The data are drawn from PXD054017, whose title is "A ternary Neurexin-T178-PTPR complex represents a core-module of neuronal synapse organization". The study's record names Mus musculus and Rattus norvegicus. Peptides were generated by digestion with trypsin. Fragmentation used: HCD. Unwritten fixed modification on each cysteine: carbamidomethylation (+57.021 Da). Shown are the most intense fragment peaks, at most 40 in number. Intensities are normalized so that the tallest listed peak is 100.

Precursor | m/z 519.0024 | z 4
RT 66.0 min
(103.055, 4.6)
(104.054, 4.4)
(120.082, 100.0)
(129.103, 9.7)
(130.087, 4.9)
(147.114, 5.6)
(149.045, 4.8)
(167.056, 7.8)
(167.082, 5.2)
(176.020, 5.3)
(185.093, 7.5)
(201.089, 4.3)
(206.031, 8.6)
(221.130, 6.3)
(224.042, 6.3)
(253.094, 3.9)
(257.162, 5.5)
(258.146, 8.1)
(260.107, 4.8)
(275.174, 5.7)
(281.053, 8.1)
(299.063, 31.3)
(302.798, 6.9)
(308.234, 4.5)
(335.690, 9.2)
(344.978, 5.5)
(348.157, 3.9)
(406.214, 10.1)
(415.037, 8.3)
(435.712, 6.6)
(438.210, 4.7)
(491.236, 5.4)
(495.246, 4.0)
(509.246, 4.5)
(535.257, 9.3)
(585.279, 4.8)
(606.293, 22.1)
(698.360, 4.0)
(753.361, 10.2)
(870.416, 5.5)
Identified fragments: y1 +K (147.114), y2 +Q (275.174), y3 +M (406.214), y4 +E (535.257), y5 +A (606.293), y6 +F (753.361), b4 (438.210), b5 +F (585.279), b6 +I (698.360), b8 +GD (870.416), b8^2+ (435.712), b9^2+ +F (509.246), y1-18 (129.103), y1-17 (130.087), y2-18 (257.162), y2-17 (258.146), AE internal (201.089), HD internal (253.094), MQ internal (260.107), FAE internal (348.157), imm M (104.054), imm F (120.082)
Peptide matches: {"GKHDFIGDFTTTFAEMQK": "firm, 99%"}
Mods: none
Chemical formula: C93H137N23O29S
Precursor mass error: +6.3 ppm
Backbone bonds with an ion: 11 of 17
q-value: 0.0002
Measured neutral mass: 2071.980 Da
Order taken from the database: G1-D4, G7-D8